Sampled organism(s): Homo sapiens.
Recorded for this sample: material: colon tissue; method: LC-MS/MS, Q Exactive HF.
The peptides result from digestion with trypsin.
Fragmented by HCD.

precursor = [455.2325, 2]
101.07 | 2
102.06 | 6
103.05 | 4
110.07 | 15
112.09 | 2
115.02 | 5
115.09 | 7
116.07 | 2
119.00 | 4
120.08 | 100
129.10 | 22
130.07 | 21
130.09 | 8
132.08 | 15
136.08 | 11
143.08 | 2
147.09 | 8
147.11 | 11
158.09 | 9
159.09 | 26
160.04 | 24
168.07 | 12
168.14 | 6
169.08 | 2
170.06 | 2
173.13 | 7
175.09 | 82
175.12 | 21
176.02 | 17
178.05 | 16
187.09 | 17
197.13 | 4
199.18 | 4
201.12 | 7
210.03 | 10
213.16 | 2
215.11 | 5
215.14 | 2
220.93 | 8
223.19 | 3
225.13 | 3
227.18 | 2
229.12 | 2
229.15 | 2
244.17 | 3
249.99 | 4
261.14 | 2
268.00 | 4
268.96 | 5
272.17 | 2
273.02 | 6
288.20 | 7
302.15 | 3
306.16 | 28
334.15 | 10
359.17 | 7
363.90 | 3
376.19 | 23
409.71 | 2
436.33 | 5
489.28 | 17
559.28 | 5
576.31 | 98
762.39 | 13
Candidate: FWSLGSGR 99%
Modified residues: none | Elemental formula: C42H60N12O11 | Monoisotopic mass: 908.4505 Da | Error: -0.0 ppm | Intensity explained: 48% | Bond coverage: 5 of 7 | From protein: Unconventional myosin-VIIb (MYO7B, Q6PIF6) | Residues whose order the peaks leave open: G5-G7
Fragment ions:
- 120.08: imm(F)
- 576.31: y_6
- 306.16: a_2
- 159.09: imm(W)
- 376.19: y_4
- 175.12: y_1
- 489.28: y_5
- 762.39: y_7
- 334.15: b_2
- 158.09: y_1-NH3
- 173.13: internal SL-CO
- 201.12: internal SL
- 359.17: y_4-NH3
- 215.11: y_2-NH3
- 559.28: y_6-NH3
- 302.15: y_3-NH3
- 112.09: imm(R-NH3)